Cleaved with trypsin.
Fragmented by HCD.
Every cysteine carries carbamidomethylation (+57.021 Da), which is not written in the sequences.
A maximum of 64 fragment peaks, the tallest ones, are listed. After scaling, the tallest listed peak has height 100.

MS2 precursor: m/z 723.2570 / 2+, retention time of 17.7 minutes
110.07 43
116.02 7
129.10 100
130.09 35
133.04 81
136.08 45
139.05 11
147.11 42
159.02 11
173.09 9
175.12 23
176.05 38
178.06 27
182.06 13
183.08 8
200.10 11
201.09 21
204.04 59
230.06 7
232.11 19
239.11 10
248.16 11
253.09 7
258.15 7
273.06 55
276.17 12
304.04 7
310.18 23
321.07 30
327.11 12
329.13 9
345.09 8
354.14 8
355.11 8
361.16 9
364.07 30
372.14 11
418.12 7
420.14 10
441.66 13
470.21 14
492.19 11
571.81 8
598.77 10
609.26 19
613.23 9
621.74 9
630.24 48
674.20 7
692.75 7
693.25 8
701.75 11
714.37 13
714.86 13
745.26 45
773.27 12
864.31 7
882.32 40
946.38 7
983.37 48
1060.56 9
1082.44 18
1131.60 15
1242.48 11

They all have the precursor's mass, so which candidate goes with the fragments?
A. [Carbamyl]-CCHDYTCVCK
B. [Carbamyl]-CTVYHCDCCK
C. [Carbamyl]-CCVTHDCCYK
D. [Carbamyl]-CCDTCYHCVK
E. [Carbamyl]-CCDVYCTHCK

C, [Carbamyl]-CCVTHDCCYK.

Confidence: 0.99
Peak assignments: {"110.07": "immonium H", "129.10": "y1-H2O", "130.09": "y1-NH3", "133.04": "immonium C(cam)", "136.08": "immonium Y", "147.11": "y1", "176.05": "a1", "204.04": "b1", "239.11": "int TH", "253.09": "int HD", "310.18": "y2", "321.07": "int CC", "354.14": "int THD", "361.16": "int CVT", "364.07": "b2", "441.66": "y6^2+", "470.21": "y3", "492.19": "y7^2+", "613.23": "y9-NH3^2+", "621.74": "y9^2+", "630.24": "y4", "745.26": "y5", "864.31": "y6-H2O", "882.32": "y6", "983.37": "y7", "1082.44": "y8", "1242.48": "y9"}